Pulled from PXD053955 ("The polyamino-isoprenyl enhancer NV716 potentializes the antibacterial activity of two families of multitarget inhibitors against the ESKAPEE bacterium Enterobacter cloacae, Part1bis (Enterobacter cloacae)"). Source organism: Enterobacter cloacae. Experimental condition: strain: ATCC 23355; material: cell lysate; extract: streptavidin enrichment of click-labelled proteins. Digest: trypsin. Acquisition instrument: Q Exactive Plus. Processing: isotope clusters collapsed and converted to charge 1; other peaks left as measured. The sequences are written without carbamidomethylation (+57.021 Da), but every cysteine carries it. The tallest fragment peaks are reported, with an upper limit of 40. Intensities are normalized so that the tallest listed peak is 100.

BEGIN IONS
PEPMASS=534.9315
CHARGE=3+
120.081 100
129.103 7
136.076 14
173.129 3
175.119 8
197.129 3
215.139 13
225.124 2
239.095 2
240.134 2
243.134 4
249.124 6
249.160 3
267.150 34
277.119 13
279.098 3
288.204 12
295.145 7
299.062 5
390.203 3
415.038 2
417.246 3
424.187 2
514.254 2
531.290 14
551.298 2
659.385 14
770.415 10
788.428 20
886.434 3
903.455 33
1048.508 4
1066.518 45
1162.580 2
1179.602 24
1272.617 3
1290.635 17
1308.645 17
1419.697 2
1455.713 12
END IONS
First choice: FFELYDEKNELR [99%]
Mods: none; Calculated monoisotopic mass: 1601.7726 Da
Marked peaks: 120.081: imm F, 136.076: imm Y, 175.119: y1, 215.139: internal-EL-CO, 225.124: internal-EL-H2O, 243.134: internal-EL, 249.124: internal-FE-CO, 267.150: a2, 277.119: internal-FE, 279.098: internal-YD, 288.204: y2, 295.145: b2, 390.203: internal-FEL, 417.246: y3, 424.187: b3, 531.290: y4, 659.385: y5, 770.415: y6-H2O, 788.428: y6, 886.434: y7-NH3, 903.455: y7, 1048.508: y8-H2O, 1066.518: y8, 1162.580: y9-NH3, 1179.602: y9, 1290.635: y10-H2O, 1308.645: y10, 1455.713: y11